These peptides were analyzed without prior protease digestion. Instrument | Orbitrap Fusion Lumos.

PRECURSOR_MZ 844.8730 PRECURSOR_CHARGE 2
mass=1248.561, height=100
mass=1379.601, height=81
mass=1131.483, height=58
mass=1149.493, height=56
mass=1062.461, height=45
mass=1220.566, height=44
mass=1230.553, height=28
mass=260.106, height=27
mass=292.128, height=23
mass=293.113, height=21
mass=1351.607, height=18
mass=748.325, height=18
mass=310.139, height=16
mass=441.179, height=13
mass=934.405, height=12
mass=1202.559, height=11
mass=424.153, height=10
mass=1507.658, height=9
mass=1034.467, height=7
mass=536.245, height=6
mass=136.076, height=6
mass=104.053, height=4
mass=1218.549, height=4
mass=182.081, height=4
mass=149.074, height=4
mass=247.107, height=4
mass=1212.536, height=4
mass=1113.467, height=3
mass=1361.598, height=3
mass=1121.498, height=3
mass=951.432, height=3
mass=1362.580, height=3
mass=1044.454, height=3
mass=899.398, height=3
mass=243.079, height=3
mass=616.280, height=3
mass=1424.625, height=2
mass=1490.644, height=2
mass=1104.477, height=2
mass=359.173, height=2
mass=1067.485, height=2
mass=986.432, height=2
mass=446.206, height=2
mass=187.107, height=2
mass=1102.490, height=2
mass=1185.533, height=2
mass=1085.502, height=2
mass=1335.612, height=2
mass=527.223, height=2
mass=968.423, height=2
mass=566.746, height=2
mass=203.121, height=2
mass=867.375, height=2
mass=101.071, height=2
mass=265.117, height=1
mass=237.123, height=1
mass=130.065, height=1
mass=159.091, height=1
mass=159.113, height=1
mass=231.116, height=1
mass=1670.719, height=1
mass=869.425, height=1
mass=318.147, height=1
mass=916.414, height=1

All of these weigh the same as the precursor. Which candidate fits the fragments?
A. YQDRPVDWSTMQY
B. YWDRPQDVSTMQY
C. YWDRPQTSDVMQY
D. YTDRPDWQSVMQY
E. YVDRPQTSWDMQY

D; YTDRPDWQSVMQY. How many b and y ions does each candidate match? 7 for A, 6 for B, 8 for C, 13 for D and 6 for E.

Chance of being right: 0.99
Identified fragments:
182.08	y1
310.14	y2
441.18	y3
1424.63	y11
265.12	b2
536.25	b4
748.33	b6
934.41	b7
1062.46	b8
1149.49	b9
1248.56	b10
1379.60	b11
1507.66	b12
292.13	y2-H2O
293.11	y2-NH3
424.15	y3-NH3
247.11	b2-H2O
1044.45	b8-H2O
1131.48	b9-H2O
1230.55	b10-H2O
1361.60	b11-H2O
1362.58	b11-NH3
1490.64	b12-NH3
237.12	a2
1034.47	a8
1121.50	a9
1220.57	a10
1351.61	a11
159.11	SV-CO internal
187.11	SV internal
203.12	VM-CO internal
231.12	VM internal
260.11	MQ internal
318.15	SVM internal
359.17	VMQ internal
446.21	QSVM internal
527.22	PDWQ internal
101.07	imm(Q)
104.05	imm(M)
136.08	imm(Y)
159.09	imm(W)